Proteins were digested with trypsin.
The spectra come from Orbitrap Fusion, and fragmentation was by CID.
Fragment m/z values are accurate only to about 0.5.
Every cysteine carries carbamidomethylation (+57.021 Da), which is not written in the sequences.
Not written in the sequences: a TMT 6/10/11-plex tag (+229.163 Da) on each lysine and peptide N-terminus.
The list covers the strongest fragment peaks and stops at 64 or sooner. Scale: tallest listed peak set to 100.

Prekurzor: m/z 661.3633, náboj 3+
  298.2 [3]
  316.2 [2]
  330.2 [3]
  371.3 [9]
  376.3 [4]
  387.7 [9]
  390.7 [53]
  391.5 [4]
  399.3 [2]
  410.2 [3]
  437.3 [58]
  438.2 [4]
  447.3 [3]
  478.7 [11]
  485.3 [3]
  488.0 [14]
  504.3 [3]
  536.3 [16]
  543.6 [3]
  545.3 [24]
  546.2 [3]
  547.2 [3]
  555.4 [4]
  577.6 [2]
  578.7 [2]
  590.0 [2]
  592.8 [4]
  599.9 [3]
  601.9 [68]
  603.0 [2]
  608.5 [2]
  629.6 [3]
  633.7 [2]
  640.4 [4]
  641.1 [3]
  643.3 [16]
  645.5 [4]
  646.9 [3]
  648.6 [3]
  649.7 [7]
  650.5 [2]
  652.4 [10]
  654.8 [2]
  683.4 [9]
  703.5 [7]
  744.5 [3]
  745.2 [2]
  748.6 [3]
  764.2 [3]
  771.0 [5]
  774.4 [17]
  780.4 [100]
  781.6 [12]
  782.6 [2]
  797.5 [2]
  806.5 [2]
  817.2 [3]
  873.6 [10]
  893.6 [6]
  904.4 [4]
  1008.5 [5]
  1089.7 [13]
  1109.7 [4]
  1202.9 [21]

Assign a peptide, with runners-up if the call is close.
SASDIAVTDLPPTNPVR
ID confidence: high

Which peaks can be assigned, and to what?
mz,ion
371.3,y3
485.3,y4
683.4,y6
780.4,y7
390.7,y7++
893.6,y8
1109.7,y10
555.4,y10++
640.4,y12++
703.5,b5
774.4,b6
387.7,b6++
873.6,b7
437.3,b7++
488.0,b8++
1089.7,b9
545.3,b9++
1202.9,b10
601.9,b10++
806.5,b14++
478.7,b8-H2O++
536.3,b9-H2O++
781.6,y7 M+1

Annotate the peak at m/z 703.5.
The peak at m/z 703.5 is b5: the first 5 residues (SASDI), charge 1+.

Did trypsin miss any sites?
None were missed.